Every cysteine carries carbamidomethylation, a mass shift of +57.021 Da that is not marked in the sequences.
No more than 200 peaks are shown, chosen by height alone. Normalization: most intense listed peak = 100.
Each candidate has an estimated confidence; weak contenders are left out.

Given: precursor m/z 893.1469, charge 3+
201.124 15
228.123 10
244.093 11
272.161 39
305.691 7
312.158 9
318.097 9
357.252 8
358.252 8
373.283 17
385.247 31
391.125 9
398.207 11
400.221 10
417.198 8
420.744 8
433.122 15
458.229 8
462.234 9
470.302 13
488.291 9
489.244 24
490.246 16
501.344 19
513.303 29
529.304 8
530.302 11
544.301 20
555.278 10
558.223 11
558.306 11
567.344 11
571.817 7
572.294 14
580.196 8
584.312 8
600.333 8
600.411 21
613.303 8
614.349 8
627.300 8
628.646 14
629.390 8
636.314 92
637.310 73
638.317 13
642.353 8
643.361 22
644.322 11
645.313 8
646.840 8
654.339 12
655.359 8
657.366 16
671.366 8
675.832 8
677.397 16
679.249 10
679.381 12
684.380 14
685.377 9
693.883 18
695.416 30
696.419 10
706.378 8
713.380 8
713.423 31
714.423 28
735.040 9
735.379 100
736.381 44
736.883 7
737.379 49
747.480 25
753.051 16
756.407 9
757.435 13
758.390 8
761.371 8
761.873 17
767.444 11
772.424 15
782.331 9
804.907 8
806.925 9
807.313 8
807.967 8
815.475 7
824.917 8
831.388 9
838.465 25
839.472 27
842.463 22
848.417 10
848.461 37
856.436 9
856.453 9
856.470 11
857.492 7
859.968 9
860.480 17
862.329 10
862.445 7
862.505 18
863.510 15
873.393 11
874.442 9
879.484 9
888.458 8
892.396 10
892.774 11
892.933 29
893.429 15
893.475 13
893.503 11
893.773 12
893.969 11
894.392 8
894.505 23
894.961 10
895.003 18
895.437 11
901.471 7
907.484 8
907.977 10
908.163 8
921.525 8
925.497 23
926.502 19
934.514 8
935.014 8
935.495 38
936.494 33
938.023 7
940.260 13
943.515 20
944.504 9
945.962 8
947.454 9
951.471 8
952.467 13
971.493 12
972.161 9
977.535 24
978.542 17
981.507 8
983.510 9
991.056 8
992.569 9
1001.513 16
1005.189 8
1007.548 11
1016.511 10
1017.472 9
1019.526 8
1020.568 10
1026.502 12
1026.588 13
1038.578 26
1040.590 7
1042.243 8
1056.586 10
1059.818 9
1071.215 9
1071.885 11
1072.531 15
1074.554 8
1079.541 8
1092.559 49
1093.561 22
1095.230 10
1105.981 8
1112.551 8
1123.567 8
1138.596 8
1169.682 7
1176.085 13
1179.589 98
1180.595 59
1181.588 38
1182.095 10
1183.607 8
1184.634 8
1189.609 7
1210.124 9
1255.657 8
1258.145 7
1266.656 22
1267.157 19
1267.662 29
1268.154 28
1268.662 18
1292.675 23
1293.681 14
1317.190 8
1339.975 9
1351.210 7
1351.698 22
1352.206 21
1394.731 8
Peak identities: 201.12 (b2); 272.16 (b3); 318.10 (internal SDD); 357.25 (a4); 373.28 (y3); 385.25 (b4); 417.20 (internal DTLS); 433.12 (internal SDDD); 458.23 (internal QTVE); 488.29 (internal FVQI); 501.34 (y4); 513.30 (b5); 600.41 (y5); 614.35 (b6); 646.84 (y11^2+); 695.42 (b7-18); 696.42 (b7-18 isotope); 713.42 (b7); 714.42 (b7 isotope); 747.48 (y6); 842.46 (b8); 862.51 (y7); 863.51 (y7 isotope); 925.50 (b9-18); 926.50 (b9-18 isotope); 943.52 (b9); 977.54 (y8); 978.54 (y8 isotope); 1038.58 (b10-18); 1074.55 (y9-18); 1092.56 (y9); 1093.56 (y9 isotope); 1138.60 (y20-17^2+); 1169.68 (b11); 1179.59 (y10); 1180.60 (y10 isotope); 1292.68 (y11); 1293.68 (y11 isotope)
Candidates: {"SIAIQTVETILDTLSDDDFVQIIK": "likely", "SIAIQTVETILDTLSDDDFVQILK": "long shot"}

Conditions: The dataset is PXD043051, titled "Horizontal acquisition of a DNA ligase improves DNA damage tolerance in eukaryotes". The origin of the sample is Adineta vaga. The sample: material: whole animal soluble protein extract. Enzyme used for proteolysis: trypsin. MS/MS acquired on timsTOF Pro.